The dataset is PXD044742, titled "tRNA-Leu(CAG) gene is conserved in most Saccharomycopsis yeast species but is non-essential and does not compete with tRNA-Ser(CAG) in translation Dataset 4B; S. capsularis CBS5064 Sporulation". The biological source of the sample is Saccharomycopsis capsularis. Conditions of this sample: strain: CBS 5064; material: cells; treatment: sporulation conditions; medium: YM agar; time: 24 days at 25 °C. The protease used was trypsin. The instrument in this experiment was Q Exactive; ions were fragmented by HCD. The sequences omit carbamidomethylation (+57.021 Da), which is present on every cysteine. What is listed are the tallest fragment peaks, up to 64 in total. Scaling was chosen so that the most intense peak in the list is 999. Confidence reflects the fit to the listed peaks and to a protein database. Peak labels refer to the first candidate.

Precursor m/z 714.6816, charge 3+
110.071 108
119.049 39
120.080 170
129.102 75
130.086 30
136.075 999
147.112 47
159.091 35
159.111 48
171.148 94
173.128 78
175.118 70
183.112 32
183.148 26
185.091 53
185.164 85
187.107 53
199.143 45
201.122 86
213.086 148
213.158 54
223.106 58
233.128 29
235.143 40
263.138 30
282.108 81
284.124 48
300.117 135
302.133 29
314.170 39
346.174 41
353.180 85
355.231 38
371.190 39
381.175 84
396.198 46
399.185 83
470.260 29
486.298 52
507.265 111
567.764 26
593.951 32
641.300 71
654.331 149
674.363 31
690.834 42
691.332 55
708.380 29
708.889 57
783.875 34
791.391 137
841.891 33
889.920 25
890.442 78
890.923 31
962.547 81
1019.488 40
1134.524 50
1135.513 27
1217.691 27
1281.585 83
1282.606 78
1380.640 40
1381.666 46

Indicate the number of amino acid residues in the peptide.
The peptide has 19 residues.

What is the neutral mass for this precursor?
It is 2141.023 Da, since (m/z − 1.00728) × 3 gives that value.

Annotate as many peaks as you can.
175.118 is y1 +R, 507.265 is y5, 654.331 is y6 +F, 791.391 is y7 +H, 396.198 is y7(2+), 1019.488 is y9 +EV, 1134.524 is y10 +D, 567.764 is y10(2+), 1281.585 is y11 +F, 641.300 is y11(2+), 690.834 is y12(2+) +V, 783.875 is y14(2+) +SV, 889.920 is y16(2+) +PD, 201.122 is b2 +LS, 183.112 is b2-H2O, 346.174 is b3-H2O, 173.128 is a2, 159.111 is int(SV-CO), 171.148 is int(VV-CO), 185.091 is int(PD-CO), 187.107 is int(SV), 199.143 is int(VV), 213.086 is int(PD), 282.108 is int(PDS-H2O), 284.124 is int(DSV-H2O), 300.117 is int(PDS), 302.133 is int(DSV), 399.185 is int(PDSV), 110.071 is Imm-H, 120.080 is Imm-F, 136.075 is Imm-Y, 691.332 is y12(2+) iso1

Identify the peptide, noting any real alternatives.
LSYPDSVVFDEVHFGGFAR
Match probability: 0.99